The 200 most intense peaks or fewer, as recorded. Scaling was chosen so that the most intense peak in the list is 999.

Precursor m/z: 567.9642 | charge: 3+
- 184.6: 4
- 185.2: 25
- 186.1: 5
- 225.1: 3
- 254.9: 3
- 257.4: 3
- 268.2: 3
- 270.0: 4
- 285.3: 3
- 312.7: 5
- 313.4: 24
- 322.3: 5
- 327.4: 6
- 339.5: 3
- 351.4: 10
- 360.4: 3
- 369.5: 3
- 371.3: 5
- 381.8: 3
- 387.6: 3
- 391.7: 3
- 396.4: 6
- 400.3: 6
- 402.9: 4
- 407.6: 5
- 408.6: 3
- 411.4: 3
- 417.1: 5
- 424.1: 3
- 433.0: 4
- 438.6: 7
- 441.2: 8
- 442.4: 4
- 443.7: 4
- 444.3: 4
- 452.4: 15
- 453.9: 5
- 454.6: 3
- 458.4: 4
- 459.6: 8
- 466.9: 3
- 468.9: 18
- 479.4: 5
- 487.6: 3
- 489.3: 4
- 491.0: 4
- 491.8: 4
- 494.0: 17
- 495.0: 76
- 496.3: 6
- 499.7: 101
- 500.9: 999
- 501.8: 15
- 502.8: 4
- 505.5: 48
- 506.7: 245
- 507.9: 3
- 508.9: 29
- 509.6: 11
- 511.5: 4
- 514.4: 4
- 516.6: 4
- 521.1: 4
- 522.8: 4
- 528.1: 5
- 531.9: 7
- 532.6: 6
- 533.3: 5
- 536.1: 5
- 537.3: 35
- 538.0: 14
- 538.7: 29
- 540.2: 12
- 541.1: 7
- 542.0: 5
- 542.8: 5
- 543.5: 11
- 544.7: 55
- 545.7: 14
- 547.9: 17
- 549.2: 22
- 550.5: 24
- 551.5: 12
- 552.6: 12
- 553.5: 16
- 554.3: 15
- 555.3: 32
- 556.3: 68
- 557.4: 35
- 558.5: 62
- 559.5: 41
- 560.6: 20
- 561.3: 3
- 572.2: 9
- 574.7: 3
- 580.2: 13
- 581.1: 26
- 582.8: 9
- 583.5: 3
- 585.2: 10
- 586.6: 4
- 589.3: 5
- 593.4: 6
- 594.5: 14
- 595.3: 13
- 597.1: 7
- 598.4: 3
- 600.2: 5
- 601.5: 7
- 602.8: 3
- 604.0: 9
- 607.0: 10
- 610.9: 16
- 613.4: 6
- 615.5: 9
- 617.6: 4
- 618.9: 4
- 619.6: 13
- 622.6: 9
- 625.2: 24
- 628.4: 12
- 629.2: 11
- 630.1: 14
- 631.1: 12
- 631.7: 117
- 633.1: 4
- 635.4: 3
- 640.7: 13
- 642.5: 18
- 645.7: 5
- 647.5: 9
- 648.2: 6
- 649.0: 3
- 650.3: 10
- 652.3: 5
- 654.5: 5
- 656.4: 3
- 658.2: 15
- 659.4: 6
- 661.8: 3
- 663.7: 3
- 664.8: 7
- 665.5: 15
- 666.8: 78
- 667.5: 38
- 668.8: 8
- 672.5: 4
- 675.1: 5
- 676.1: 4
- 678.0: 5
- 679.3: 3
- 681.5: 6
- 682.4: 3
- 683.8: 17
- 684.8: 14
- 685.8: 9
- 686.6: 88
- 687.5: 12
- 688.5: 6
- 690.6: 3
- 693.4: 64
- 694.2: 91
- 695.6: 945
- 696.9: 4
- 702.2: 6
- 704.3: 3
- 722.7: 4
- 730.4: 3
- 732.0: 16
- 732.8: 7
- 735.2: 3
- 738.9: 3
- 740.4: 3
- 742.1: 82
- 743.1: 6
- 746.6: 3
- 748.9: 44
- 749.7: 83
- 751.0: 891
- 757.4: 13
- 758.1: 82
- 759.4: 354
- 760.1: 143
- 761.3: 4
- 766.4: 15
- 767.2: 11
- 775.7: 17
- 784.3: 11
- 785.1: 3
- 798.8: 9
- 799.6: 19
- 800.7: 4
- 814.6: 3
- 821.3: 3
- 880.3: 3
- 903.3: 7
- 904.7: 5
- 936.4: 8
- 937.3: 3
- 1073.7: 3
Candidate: AIQGATSHHLGQNFSK[+6.0201]
Assignment confidence: 99%
Monoisotopic mass: 1700.8690 Da
Intensity explained: 32%
Bonds covered: 6 of 15
Species: Mus musculus
Neutral mass: 1700.871 Da
Stretches of unproven order: A1-I2, S7-L10, G11-K16
What each peak is: 185.2 b2 | 313.4 b3 | 499.7 b10-H2O++ | 506.7 y14+++ | 508.9 b10++ | 581.1 y10++ | 631.7 y11++ | 666.8 y12++ | 686.6 y13-H2O++ or y6 | 695.6 y13++ | 759.4 y14++

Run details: Organism(s): Mus musculus. Experimental condition: strain: TtT/GF; material: cultured cells; silac mix: vehicle (light) and SB431542 TGFβ receptor I inhibitor (heavy); fraction: fraction 14. Peptides were generated by digestion with trypsin. The spectra were recorded on LTQ Orbitrap. Fragments were measured at unit resolution, so match them within 0.5 m/z.